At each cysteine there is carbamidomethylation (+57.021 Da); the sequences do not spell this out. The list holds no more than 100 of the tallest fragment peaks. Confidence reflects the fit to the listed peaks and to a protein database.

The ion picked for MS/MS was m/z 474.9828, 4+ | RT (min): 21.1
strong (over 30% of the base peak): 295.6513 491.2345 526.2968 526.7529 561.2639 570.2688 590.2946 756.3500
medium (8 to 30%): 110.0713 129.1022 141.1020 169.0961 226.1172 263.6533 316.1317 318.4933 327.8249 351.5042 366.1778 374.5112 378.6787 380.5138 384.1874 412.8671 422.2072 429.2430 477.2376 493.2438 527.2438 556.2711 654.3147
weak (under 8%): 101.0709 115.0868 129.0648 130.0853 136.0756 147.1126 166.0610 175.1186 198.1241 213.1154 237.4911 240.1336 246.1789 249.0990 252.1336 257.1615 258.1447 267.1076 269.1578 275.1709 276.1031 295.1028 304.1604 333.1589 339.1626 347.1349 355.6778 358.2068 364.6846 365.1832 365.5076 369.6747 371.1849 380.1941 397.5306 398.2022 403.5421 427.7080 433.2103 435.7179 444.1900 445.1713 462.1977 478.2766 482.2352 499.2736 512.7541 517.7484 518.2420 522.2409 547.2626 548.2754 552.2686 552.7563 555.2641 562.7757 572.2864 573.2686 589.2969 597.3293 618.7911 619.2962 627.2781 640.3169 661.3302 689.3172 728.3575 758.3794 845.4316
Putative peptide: [+27.9949]-HEARPHPQASPAPAM[+15.9949]QK (strong)
Precursor mass error: -2.1 ppm
Share of listed intensity explained: 77%
Cleavages seen: 14 of 16
Protein match: Protein bassoon (Bsn, O88737)
Residues: 3686-3702
Organism: Mus musculus
Observed mass: 1895.902 Da
Stretches of unproven order: A3-R4, P7-Q8
Fragment matches: 101.07 -> imm Q, 110.07 -> imm H, 129.10 -> y1-H2O, 130.09 -> y1-NH3, 141.10 -> internal PA-CO, 147.11 -> y1, 166.06 -> b1, 169.10 -> internal PA, 198.12 -> internal PQ-CO, 226.12 -> internal PQ, 240.13 -> internal APA, 257.16 -> y2-H2O, 258.14 -> y2-NH3, 263.65 -> y5-CH4SO++, 267.11 -> a2, 275.17 -> y2, 276.10 -> internal M[+15.9949]Q, 295.10 -> b2, 295.65 -> y5++, 316.13 -> internal PAM[+15.9949], 327.82 -> b8+++, 347.13 -> internal AM[+15.9949]Q, 351.50 -> b9+++, 358.21 -> y3-CH4SO, 369.67 -> b6-H2O++, 371.18 -> y7-NH3++, 378.68 -> b6++, 380.51 -> b10+++, 384.19 -> internal PQAS, 412.87 -> b11+++, 422.21 -> y3, 429.24 -> y4-CH4SO, 444.19 -> internal PAM[+15.9949]Q, 482.24 -> b8-H2O++, 491.23 -> b8++, 493.24 -> y4, 517.75 -> b9-H2O++, 518.24 -> b9-NH3++, 522.24 -> b4, 526.30 -> y5-CH4SO, 526.75 -> b9++, 552.27 -> internal PQASPA, 561.26 -> b10-H2O++, 562.78 -> y11-NH3++, 570.27 -> b10++, 573.27 -> y5-NH3, 590.29 -> y5, 597.33 -> y6-CH4SO, 618.79 -> b11++, 619.30 -> b5, 654.31 -> b12++, 661.33 -> y6, 728.36 -> a6, 756.35 -> b6, 758.38 -> y7

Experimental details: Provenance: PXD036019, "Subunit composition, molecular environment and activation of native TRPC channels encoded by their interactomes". Species listed for the study: Mus musculus and Rattus norvegicus. Brain plasma membrane-enriched fractions solubilised in ComplexioLyte CL-47 or CL-91; anti-TRPC antibody affinity purification on Dynabeads; SDS-PAGE, lanes split at 50 kDa, in-gel tryptic digest; nanoLC C18, positive-mode DDA on LTQ Orbitrap XL or Q Exactive HF-X. Experimental condition: material: brain plasma membrane-enriched fraction; genotype: TRPC1 knockout; treatment: affinity purification with anti-TRPC1 antibodies (1A+1B); extract: solubilised in ComplexioLyte CL-91. Digestion enzyme: trypsin.